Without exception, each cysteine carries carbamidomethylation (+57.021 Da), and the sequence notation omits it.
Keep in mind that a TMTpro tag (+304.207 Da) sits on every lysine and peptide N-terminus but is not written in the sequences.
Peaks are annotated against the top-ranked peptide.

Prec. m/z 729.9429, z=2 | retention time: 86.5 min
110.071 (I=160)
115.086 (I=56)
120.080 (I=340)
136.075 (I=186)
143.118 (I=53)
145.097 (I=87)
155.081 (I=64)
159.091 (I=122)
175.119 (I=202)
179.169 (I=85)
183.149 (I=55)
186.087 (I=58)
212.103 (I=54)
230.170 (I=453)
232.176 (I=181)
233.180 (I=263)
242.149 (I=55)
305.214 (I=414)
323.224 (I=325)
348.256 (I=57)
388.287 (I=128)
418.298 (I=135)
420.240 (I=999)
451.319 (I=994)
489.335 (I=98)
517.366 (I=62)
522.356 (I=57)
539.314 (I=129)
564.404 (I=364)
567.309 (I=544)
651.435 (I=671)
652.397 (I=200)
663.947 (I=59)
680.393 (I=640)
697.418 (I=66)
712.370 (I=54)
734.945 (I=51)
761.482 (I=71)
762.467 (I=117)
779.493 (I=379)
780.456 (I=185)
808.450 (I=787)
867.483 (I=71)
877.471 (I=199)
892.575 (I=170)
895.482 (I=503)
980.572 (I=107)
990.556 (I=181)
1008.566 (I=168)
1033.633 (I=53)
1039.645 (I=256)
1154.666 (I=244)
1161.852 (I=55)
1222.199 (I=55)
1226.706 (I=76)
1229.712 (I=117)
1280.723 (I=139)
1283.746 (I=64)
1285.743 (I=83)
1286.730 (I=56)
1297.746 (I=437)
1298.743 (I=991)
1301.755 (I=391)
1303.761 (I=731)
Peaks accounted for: 451.319 is y1 | 564.404 is y2 | 651.435 is y3 | 779.493 is y4 | 892.575 is y5 | 1039.645 is y6 | 420.240 is b1 | 567.309 is b2 | 680.393 is b3 | 808.450 is b4 | 895.482 is b5 | 1008.566 is b6 | 761.482 is y4-H2O | 762.467 is y4-NH3 | 877.471 is b5-H2O | 990.556 is b6-H2O | 539.314 is a2 | 652.397 is a3 | 780.456 is a4 | 867.483 is a5 | 980.572 is a6 | 242.149 is internal-LQ | 120.080 is imm. F | 305.214 is whole tag
Proposed sequence: DFLQSLK
Confidence in the match: near certain, 99%
Modifications: only the fixed ones | Formula: C55[13C]14H113N11[15N]4O18 | Calculated monoisotopic mass: 1457.8739 Da | Intensity explained: 56% | Backbone bonds with an ion: 6 of 6 | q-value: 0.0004 | Protein: Alpha-2-antiplasmin (SERPINF2, P08697) | Taxon: Homo sapiens | Observed mass: 1457.871 Da

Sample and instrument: Sample species: Homo sapiens. The sample was digested using trypsin. Precursors were fragmented using HCD; instrument: Orbitrap Exploris 480.